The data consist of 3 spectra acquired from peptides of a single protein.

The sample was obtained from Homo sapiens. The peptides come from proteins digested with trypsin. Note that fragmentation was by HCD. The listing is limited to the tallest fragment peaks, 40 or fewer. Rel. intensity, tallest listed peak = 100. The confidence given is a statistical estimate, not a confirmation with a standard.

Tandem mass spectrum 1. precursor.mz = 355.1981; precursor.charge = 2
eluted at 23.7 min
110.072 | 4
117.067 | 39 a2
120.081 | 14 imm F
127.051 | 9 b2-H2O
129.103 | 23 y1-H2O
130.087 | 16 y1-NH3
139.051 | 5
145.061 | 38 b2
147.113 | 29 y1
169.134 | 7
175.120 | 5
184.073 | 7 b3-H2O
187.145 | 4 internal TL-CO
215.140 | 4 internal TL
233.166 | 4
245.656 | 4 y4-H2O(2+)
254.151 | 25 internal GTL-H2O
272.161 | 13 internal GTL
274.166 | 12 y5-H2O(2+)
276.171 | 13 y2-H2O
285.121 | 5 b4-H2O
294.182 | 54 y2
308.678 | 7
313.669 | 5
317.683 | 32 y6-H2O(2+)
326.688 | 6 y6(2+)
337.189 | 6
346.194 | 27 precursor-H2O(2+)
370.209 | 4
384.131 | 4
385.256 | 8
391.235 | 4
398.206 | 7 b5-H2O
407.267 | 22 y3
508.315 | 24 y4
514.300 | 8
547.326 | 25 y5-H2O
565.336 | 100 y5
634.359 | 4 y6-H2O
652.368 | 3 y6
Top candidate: GSGTLFK (99%)

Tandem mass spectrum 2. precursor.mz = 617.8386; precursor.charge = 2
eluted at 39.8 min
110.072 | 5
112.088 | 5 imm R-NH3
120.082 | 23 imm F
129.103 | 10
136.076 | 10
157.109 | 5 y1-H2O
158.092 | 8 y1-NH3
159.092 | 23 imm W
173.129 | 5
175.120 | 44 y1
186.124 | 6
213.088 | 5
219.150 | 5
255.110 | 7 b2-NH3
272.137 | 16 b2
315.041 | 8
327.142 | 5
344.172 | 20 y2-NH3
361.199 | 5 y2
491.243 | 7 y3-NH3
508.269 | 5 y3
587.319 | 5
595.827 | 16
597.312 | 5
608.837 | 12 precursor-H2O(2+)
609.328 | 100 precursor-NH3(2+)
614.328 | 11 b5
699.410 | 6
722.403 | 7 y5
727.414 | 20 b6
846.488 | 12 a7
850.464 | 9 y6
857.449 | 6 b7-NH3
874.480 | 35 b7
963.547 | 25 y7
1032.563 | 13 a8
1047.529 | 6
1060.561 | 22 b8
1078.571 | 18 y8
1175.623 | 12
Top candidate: RDLQTLFWR (99%)

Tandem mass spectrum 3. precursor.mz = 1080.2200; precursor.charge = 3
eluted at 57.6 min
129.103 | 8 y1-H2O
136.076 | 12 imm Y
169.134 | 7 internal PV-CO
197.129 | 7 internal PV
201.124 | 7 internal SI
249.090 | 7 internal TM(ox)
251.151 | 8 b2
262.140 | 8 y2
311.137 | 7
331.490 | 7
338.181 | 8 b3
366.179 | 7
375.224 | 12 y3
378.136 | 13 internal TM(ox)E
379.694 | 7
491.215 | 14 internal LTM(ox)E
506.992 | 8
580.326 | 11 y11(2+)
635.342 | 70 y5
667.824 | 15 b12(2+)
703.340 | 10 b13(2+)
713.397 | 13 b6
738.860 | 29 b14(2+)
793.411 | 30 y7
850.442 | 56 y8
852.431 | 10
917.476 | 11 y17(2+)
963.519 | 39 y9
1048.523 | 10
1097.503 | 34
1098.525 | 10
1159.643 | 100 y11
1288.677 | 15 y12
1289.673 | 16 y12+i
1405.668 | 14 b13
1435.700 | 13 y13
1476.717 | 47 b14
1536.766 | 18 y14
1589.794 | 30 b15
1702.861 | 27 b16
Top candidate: LHSIYVSEGYNAAAILTM(ox)EPVLGGTPYLDK (99%)

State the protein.
N-acetylglutamate synthase, mitochondrial (NAGS, Q8N159).

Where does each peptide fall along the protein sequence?
GSGTLFK (366-372), LHSIYVSEGYNAAAILTMEPVLGGTPYLDK (415-444), RDLQTLFWR (466-474).

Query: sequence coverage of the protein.
covered=46; length=534 residues; coverage=9%